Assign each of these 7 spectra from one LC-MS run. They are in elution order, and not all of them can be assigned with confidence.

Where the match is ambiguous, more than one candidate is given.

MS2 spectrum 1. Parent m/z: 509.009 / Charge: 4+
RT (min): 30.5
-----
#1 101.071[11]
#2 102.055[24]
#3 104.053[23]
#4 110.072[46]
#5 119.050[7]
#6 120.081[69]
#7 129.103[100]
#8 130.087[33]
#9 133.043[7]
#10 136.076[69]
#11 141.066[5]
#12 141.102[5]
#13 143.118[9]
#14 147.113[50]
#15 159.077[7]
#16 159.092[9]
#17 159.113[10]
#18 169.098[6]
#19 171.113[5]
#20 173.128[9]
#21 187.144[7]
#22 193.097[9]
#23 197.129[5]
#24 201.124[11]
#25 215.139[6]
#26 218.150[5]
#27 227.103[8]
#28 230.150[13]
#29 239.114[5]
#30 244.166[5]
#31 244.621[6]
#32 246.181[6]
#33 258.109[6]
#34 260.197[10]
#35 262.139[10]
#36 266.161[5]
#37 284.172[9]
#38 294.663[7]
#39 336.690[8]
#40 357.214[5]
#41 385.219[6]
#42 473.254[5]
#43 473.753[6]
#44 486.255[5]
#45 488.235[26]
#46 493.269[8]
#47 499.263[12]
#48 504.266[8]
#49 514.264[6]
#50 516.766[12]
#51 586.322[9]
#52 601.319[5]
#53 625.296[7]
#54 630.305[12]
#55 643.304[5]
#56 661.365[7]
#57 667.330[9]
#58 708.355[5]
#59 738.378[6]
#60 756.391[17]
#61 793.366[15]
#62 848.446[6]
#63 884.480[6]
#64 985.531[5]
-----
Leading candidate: MKQEVEDSVTKLEETHK via the M+2 peak
Est. probability: 99%
Other contenders: n/a
Peak assignments:
101.071,imm Q
102.055,imm E
104.053,imm M
110.072,imm H
129.103,y(1)-H2O
130.087,y(1)-NH3
147.113,y(1)
266.161,y(2)-H2O
284.172,y(2)
385.219,y(3)
493.269,y(8)^2+
514.264,y(4)
586.322,y(10)^2+
625.296,y(5)-H2O
643.304,y(5)
708.355,y(12)^2+
738.378,y(6)-H2O
756.391,y(6)
884.480,y(7)
985.531,y(8)

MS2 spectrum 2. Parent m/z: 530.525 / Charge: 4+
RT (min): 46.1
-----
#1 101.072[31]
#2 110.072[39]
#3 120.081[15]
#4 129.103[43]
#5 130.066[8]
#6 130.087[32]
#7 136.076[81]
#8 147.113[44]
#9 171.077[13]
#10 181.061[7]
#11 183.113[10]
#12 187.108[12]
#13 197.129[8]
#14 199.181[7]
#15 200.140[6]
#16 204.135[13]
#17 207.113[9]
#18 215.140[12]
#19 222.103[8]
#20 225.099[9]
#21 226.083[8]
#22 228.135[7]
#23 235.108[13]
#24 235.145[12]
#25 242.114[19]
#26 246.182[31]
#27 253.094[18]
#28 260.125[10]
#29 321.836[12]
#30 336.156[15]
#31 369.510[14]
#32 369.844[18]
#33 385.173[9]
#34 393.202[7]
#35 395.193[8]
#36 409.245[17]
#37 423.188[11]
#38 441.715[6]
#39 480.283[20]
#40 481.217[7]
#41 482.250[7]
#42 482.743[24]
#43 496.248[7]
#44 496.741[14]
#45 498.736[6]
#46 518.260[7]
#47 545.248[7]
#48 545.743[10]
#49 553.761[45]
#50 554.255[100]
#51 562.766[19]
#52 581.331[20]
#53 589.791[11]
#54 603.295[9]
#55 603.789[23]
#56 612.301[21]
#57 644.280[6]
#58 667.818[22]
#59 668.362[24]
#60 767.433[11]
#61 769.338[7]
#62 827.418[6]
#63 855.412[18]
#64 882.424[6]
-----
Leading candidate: QNLSRSWHDVQVSTAYVK via the M+1 peak
Est. probability: 98%
Other contenders: n/a
Peak assignments:
101.072,a(1)
110.072,imm H
129.103,y(1)-H2O
130.087,y(1)-NH3
136.076,imm Y
147.113,y(1)
187.108,internal VS
200.140,internal NL-CO
207.113,internal AY-CO
225.099,b(2)-H2O
226.083,b(2)-NH3
228.135,internal NL
235.108,internal AY
242.114,internal STA-H2O
246.182,y(2)
253.094,internal HD
260.125,internal STA
336.156,internal TAY
409.245,y(3)
423.188,internal STAY
480.283,y(4)
496.248,b(8)-H2O^2+
496.741,b(8)-NH3^2+
553.761,b(9)-H2O^2+
554.255,b(9)-NH3^2+
562.766,b(9)^2+
581.331,y(5)
603.295,b(10)-H2O^2+
603.789,b(10)-NH3^2+
612.301,b(10)^2+
667.818,b(11)-NH3^2+
668.362,y(6)
767.433,y(7)

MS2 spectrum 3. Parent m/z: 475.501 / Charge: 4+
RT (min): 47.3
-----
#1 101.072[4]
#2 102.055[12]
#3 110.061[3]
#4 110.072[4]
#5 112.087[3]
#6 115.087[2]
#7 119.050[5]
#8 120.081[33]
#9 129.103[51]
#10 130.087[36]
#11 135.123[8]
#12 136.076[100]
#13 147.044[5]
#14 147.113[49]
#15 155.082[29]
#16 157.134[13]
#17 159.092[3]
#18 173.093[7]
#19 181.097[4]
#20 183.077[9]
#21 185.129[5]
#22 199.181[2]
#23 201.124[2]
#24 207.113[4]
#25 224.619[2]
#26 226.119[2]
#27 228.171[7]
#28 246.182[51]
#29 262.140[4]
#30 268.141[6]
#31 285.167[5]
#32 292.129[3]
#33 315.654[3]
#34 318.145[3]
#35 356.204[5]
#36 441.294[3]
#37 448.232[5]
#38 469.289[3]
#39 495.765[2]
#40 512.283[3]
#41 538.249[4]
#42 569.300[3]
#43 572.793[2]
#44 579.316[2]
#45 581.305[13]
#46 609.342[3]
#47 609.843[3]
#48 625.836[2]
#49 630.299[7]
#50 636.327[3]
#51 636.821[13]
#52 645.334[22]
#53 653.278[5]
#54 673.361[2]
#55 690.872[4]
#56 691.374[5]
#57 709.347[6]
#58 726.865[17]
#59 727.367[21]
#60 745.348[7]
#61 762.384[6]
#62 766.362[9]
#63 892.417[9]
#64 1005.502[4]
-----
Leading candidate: EAYQRLFGRSLESDVK via the M+1 peak
Est. probability: 90%
Other contenders: n/a
Peak assignments:
101.072,imm Q
102.055,a(1)
112.087,imm R-NH3
120.081,imm F
129.103,y(1)-H2O
130.087,y(1)-NH3
136.076,imm Y
147.113,y(1)
173.093,a(2)
183.077,b(2)-H2O
201.124,internal SL
228.171,y(2)-H2O
246.182,y(2)
285.167,internal QR
292.129,internal YQ
315.654,b(5)-H2O^2+
448.232,internal YQR
495.765,y(9)^2+
512.283,y(13)^3+
569.300,y(10)^2+
625.836,y(11)^2+
630.299,b(5)-H2O

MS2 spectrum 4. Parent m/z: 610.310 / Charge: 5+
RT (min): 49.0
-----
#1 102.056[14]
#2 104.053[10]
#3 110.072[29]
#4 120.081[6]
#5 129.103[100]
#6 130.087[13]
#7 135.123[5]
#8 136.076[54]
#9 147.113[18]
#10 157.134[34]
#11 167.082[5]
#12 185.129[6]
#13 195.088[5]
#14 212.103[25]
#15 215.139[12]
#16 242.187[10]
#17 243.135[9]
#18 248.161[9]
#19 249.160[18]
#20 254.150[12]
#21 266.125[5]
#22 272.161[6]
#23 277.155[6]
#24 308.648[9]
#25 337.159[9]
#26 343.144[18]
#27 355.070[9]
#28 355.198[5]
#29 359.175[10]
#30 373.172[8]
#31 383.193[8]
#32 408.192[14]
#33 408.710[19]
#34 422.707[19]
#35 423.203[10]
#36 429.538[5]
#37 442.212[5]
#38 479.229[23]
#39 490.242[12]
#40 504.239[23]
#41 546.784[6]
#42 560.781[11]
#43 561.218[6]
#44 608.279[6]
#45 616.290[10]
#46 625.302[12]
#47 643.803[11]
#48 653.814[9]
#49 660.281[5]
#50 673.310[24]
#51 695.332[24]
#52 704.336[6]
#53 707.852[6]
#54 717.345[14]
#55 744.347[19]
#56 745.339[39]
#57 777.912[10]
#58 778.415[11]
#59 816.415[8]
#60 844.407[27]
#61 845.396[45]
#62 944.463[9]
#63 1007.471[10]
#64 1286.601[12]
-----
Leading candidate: [Carbamidomethyl]-ALNDHHVYLEGTLLKPNMVTAGHAC[Carbamidomethyl]TK
Est. probability: 55%
Other contenders: ALNDH[Carbamidomethyl]HVYLEGTLLKPNMVTAGHAC[Carbamidomethyl]TK [10%]
Too few site-determining ions to place the modification firmly.
Peak assignments (best match):
102.056,imm E
104.053,imm M
110.072,imm H
129.103,y(1)-H2O
130.087,y(1)-NH3
136.076,imm Y
147.113,y(1)
195.088,internal GH
212.103,internal PN
215.139,internal TL
242.187,internal LK
243.135,internal LE
248.161,y(2)
249.160,internal YL-CO
254.150,internal GTL-H2O
266.125,internal AGH
272.161,internal GTL
277.155,internal YL
308.648,y(5)^2+
337.159,y(6)^2+
343.144,internal PNM
359.175,y(10)^3+
373.172,b(6)^2+
408.192,y(3)
422.707,b(7)^2+
423.203,y(8)^2+
429.538,y(12)^3+
442.212,internal PNMV
479.229,y(4)
504.239,b(8)^2+
560.781,b(9)^2+
608.279,b(5)
616.290,y(5)
625.302,b(10)^2+
643.803,y(12)^2+
653.814,b(11)^2+
673.310,y(6)
695.332,b(12)-H2O^2+
704.336,b(12)^2+
707.852,y(13)^2+
717.345,a(6)
744.347,y(7)
745.339,b(6)
816.415,a(7)
844.407,b(7)
845.396,y(8)
944.463,y(9)
1007.471,b(8)
1286.601,y(12)

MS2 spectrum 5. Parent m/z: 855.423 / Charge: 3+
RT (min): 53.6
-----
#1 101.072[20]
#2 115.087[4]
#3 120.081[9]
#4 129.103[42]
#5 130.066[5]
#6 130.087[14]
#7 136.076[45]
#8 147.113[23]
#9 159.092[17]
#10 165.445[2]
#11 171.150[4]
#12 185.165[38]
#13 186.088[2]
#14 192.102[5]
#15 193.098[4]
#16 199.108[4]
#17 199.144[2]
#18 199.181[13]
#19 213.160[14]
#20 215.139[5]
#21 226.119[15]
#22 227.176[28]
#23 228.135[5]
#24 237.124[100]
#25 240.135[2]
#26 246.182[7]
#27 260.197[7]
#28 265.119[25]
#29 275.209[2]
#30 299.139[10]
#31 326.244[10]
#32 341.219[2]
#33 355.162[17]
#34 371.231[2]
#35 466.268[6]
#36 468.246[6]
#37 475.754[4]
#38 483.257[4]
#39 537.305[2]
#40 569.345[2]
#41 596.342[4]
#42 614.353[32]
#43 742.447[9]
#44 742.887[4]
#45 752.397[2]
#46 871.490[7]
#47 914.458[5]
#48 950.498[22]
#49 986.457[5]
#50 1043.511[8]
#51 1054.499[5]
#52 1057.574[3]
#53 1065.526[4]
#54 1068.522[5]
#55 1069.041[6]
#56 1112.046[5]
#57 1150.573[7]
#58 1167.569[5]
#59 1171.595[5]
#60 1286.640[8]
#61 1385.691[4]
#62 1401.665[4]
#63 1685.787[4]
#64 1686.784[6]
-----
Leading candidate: TYYYNNRTLESTWEKPQELK via the M+1 peak
Est. probability: 65%
Other contenders: TYYYNN[Deamidated]RTLESTWEKPQELK [15%]; TYYYN[Deamidated]NRTLESTWEKPQELK [10%]
Either deamidation, or the instrument picked a heavier isotope.
Peak assignments (best match):
101.072,imm Q
129.103,y(1)-H2O
130.087,y(1)-NH3
136.076,imm Y
147.113,y(1)
159.092,imm W
215.139,internal TL
226.119,internal PQ
237.124,a(2)
260.197,y(2)
265.119,b(2)
355.162,internal PQE
371.231,y(3)-H2O
468.246,internal PQEL
483.257,internal EKPQ
596.342,y(5)-H2O
614.353,y(5)
742.447,y(6)
871.490,y(7)
1057.574,y(8)

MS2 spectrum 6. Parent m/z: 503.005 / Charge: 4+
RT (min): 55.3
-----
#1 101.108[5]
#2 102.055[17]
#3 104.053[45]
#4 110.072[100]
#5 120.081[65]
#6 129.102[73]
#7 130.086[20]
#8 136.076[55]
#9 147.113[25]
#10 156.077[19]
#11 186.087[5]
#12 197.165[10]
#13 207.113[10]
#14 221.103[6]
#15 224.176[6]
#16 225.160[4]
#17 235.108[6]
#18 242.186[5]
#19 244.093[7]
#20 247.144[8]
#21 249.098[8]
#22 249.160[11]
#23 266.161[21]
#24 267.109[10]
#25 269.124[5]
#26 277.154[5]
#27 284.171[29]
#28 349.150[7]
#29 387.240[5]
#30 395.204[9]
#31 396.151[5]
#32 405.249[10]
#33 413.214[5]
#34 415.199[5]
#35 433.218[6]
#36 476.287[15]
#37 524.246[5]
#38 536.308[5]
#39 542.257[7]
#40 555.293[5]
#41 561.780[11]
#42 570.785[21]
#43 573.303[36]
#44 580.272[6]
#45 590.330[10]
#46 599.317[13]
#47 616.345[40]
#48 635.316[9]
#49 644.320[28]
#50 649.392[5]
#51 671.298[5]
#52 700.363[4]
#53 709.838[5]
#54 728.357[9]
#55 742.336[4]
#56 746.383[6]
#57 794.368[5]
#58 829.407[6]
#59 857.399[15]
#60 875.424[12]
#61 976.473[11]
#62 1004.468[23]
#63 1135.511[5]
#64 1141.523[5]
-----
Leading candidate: KLYANMFERLAEEEHK via the M+1 peak
Est. probability: 99%
Other contenders: n/a
Peak assignments:
101.108,a(1)
102.055,imm E
104.053,imm M
110.072,imm H
120.081,imm F
129.102,y(1)-H2O
130.086,y(1)-NH3
136.076,imm Y
147.113,y(1)
186.087,internal AN
207.113,y(3)^2+
224.176,b(2)-H2O
225.160,b(2)-NH3
235.108,internal YA
242.186,b(2)
249.098,internal EH-H2O
249.160,internal LY-CO
266.161,y(2)-H2O
267.109,internal EH
277.154,internal LY
284.171,y(2)
349.150,internal YAN
387.240,b(3)-H2O
395.204,y(3)-H2O
396.151,internal EEH
405.249,b(3)
413.214,y(3)
433.218,internal FER
476.287,b(4)
524.246,y(4)-H2O
542.257,y(4)
561.780,y(9)-H2O^2+
570.785,y(9)^2+
573.303,b(5)-NH3
590.330,b(5)
635.316,y(10)-H2O^2+
644.320,y(10)^2+
671.298,y(5)
709.838,y(11)^2+
742.336,y(6)

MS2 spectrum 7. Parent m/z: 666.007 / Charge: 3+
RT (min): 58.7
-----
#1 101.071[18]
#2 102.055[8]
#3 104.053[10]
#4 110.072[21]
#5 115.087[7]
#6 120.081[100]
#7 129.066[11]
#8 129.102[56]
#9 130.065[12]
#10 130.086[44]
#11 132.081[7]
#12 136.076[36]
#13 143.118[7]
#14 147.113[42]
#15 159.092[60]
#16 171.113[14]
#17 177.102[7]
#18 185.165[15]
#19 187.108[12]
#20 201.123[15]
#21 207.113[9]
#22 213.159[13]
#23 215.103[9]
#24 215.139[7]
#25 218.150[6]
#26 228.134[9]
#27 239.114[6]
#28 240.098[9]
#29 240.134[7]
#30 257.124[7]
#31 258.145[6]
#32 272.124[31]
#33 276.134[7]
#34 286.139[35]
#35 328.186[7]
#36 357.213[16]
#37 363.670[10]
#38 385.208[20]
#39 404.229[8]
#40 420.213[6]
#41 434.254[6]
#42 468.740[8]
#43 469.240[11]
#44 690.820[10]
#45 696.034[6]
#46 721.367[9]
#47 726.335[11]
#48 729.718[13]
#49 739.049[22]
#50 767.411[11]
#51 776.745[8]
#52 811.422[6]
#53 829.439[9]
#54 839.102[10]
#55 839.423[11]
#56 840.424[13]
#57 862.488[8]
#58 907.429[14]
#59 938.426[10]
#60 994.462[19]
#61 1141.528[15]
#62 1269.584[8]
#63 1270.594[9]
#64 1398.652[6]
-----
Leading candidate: IGDVLVQQFSGETGERMK via the M+2 peak
Est. probability: 99%
Other contenders: n/a
Peak assignments:
101.071,imm Q
102.055,imm E
104.053,imm M
120.081,imm F
129.102,y(1)-H2O
130.086,y(1)-NH3
143.118,a(2)
147.113,y(1)
171.113,b(2)
258.145,a(3)
272.124,internal GDV
286.139,b(3)
328.186,internal DVL
357.213,a(4)
385.208,b(4)
434.254,y(3)
690.820,y(12)-NH3^2+
721.367,y(6)
907.429,y(8)
994.462,y(9)
1141.528,y(10)
1269.584,y(11)
1270.594,y(11) M+1

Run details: This one is from Mus musculus. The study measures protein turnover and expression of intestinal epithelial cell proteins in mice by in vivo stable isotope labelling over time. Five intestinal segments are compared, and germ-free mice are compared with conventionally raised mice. Experimental condition: fraction: SAX fraction pH 3. Cleaved with trypsin. The method of fragmentation was HCD.